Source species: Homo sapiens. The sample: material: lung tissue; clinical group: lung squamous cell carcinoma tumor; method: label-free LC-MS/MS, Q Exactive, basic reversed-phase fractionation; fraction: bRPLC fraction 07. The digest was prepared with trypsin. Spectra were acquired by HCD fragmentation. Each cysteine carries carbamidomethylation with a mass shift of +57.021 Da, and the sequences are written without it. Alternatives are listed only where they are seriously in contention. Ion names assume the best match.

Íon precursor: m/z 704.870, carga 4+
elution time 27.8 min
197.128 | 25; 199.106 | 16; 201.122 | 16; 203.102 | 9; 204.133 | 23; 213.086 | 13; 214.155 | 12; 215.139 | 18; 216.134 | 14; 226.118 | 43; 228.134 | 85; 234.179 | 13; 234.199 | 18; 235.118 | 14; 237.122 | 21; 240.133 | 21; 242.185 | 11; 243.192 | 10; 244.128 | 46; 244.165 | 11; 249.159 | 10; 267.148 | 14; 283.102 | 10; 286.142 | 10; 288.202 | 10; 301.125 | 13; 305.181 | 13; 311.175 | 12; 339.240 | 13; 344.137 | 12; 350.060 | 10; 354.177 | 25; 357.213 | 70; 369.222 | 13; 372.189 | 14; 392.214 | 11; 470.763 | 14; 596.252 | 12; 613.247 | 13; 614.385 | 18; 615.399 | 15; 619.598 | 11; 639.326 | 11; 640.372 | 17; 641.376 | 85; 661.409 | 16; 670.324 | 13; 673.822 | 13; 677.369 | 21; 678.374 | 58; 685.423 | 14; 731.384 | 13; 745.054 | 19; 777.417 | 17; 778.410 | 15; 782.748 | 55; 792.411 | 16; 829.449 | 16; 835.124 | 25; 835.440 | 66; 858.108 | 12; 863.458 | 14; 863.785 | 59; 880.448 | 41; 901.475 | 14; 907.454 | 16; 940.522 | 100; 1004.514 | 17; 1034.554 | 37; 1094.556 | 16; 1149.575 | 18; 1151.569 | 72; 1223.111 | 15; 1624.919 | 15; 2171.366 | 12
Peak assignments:
228.13,b2
357.21,internal LKD
863.79,y24³⁺
782.75,y21³⁺
244.13,internal SGV
226.12,internal SGV-H2O
1034.55,y10
354.18,b4-H2O
204.13,y2
745.05,y20³⁺
1149.58,y11
1004.51,b18-NH3²⁺
1094.56,b10-H2O
792.41,y8
901.48,y25³⁺
372.19,b4
305.18,y3
392.21,y4
Proposed peptides:
* [Carbamyl]-ALSGVLEQDRVQSLKDKNEATVSTGK (confidence 0.90)
Elemental formula: C117H202N36O44
Intensity explained: 34%
Backbone bonds with an ion: 11 of 25
Taxon: Homo sapiens